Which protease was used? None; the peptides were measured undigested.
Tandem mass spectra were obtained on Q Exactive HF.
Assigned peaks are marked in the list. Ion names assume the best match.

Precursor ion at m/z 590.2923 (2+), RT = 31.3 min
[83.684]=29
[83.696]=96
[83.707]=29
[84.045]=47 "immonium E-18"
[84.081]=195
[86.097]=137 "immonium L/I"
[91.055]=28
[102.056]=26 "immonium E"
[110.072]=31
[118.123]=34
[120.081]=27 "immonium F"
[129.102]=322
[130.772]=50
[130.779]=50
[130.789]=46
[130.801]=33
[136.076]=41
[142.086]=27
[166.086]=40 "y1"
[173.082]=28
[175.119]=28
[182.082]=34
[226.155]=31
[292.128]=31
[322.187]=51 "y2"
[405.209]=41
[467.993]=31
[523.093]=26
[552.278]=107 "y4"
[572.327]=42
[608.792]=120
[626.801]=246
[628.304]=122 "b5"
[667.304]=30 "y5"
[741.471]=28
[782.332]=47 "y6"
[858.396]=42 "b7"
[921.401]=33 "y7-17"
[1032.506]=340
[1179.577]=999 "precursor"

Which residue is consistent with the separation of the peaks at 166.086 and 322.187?
Between the peaks lies a gap of 156.101, matching arginine (R), for which the residue mass is 156.101.

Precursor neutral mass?
1178.570 Da. Working: subtract the proton mass 1.00728 from the m/z, then multiply by 2.

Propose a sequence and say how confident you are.
  IQRDDTERF (99%)

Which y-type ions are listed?
y1, y2, y4, y5 and y6.

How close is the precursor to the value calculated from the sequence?
From the calculated m/z, 590.2913, an error of +1.7 ppm follows.